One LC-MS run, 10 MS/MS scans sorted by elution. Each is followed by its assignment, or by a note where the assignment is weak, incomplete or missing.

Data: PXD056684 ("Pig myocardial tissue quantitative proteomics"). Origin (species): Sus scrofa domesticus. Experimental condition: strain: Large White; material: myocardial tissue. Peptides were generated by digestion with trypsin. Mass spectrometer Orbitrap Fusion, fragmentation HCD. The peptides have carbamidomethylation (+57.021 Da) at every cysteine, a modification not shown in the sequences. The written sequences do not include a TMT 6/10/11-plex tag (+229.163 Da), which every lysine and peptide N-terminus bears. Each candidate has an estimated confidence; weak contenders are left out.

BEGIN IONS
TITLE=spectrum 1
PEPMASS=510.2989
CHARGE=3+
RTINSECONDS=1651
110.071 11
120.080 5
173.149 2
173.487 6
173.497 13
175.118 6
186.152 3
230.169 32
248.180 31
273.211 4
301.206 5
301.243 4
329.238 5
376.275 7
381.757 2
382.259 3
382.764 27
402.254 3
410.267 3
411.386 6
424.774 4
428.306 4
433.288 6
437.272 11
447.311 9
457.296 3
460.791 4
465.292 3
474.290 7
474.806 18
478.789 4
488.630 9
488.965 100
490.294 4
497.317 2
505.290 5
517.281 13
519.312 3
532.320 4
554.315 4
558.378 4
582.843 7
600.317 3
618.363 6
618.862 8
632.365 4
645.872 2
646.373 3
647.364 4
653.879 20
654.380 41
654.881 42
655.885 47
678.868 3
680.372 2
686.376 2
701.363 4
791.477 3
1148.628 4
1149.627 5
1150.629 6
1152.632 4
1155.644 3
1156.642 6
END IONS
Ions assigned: no assignments
Interpretation: unassigned

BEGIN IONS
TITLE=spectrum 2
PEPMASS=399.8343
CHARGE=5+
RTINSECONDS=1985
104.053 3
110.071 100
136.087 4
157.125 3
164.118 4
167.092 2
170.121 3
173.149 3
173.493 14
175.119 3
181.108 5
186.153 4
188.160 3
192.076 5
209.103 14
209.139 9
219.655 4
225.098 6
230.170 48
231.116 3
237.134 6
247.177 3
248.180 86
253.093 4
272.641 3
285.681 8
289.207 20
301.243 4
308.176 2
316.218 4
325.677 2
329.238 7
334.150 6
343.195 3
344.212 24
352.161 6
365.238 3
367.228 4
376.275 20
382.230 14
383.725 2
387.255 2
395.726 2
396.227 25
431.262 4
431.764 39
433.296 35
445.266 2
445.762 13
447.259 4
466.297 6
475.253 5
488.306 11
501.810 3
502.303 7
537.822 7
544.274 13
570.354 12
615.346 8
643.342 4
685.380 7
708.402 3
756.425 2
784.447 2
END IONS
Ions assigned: no assignments
Interpretation: no confident match

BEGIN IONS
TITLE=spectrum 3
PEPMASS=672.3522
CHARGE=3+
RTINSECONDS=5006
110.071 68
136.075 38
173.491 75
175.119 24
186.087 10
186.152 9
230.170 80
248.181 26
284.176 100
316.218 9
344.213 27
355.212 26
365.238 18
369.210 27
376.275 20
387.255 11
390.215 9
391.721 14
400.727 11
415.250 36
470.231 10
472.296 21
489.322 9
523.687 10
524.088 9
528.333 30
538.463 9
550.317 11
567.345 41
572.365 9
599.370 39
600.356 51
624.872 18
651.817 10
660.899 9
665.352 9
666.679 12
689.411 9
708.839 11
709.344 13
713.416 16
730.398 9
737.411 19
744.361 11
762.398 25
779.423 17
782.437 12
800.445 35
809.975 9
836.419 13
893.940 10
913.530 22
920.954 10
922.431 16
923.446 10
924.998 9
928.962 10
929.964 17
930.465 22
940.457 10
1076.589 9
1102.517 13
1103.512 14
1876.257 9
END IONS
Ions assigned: no assignments
Interpretation: no reliable match

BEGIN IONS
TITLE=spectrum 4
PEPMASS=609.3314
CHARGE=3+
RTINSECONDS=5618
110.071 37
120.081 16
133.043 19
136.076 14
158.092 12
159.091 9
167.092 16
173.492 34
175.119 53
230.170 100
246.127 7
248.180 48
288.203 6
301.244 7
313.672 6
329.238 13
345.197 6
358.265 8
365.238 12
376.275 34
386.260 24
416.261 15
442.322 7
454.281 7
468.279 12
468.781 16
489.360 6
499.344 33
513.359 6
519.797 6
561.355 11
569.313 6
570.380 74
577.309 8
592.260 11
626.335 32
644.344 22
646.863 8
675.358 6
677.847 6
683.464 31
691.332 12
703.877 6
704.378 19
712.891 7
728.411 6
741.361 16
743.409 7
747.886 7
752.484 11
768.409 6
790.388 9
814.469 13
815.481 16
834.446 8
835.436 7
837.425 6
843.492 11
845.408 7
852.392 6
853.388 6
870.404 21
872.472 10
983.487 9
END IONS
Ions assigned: no assignments
Interpretation: no confident match

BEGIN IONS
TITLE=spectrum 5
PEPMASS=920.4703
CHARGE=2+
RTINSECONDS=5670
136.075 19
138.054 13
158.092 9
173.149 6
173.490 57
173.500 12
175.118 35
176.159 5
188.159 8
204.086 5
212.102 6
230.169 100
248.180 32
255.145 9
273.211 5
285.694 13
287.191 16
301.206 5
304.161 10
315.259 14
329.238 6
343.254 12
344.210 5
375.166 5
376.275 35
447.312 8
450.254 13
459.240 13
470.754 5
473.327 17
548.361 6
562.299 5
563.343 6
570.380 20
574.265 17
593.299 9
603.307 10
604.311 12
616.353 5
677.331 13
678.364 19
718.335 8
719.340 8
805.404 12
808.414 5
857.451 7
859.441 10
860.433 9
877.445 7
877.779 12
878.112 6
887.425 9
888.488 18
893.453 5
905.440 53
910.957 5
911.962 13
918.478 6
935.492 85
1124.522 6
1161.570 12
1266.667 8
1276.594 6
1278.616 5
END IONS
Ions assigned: no assignments
Interpretation: no reliable match

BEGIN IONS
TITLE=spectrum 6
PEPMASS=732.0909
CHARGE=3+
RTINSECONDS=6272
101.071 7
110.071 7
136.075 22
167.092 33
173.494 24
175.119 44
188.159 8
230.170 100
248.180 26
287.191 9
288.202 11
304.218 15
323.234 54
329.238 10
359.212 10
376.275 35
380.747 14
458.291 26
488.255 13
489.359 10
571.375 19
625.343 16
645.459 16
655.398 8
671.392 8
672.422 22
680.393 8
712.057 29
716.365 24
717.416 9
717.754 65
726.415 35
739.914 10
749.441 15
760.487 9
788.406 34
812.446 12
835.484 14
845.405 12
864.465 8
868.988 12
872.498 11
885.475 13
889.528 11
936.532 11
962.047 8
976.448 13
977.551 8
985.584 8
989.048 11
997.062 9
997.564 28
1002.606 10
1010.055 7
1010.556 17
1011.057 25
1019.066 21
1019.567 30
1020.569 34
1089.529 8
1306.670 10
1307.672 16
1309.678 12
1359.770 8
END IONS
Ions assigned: no assignments
Interpretation: none found

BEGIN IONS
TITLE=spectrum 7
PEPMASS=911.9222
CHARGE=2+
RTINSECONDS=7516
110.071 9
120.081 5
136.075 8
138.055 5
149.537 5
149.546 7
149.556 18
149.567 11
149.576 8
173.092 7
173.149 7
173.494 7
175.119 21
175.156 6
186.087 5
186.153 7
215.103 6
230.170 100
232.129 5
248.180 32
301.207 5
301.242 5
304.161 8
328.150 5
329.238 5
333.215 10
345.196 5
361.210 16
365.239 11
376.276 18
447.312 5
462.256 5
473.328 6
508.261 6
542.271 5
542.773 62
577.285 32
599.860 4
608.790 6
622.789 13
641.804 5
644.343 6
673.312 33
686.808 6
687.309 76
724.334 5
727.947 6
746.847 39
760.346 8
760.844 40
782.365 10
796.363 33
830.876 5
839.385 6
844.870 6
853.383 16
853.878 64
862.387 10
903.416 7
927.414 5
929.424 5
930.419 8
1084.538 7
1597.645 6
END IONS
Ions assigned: no assignments
Interpretation: no reliable match

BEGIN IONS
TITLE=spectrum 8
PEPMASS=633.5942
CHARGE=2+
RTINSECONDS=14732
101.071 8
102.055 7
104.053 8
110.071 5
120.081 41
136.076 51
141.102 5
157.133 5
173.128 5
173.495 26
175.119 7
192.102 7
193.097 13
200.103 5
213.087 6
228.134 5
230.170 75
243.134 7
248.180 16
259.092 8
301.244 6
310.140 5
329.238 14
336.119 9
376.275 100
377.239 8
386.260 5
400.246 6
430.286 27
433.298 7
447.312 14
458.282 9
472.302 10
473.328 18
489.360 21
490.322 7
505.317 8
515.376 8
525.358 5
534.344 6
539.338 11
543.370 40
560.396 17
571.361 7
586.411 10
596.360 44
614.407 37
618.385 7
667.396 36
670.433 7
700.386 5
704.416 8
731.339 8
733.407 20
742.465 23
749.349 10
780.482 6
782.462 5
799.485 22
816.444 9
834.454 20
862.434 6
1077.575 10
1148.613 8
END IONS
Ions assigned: no assignments
Interpretation: unknown

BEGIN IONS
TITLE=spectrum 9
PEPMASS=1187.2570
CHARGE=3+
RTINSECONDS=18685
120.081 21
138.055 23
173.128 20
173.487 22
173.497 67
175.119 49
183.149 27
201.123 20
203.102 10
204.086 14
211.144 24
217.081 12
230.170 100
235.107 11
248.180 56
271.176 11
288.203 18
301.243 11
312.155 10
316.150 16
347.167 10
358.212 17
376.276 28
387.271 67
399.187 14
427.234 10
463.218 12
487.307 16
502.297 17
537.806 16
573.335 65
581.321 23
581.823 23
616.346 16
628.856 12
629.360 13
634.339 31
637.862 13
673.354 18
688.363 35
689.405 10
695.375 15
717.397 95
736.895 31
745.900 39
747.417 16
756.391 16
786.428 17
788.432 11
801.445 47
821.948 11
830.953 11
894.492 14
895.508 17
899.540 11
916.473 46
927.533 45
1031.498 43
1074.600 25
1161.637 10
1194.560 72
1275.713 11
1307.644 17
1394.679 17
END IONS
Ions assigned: y1 +R at 175.119; b10 at 1275.713; b7-NH3 at 895.508; whole tag at 230.170
Interpretation: LNDGGLLLSYNGNSYTTYMKEEVNSYR
Assignment confidence: 60%

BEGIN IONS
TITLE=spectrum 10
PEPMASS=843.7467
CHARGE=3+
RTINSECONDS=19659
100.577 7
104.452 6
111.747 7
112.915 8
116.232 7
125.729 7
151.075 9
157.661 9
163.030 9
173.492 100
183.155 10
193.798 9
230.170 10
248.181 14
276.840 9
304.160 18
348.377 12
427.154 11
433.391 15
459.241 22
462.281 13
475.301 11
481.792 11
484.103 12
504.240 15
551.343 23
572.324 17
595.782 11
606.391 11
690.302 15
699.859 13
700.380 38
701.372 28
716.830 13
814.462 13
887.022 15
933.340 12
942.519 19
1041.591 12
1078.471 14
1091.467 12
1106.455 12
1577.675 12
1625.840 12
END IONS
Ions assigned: y2 +ER at 304.160; y6 at 701.372; b2 +ND at 459.241; b3 +I at 572.324; whole tag at 230.170
Interpretation: NDIPAEGNYDPRAGEVSPNER
Assignment confidence: 30%
Alternatives: NDLQLQVQAEQDNLADAEER isolated at M+1 (confidence 25%)
More than one sequence is compatible with the scan.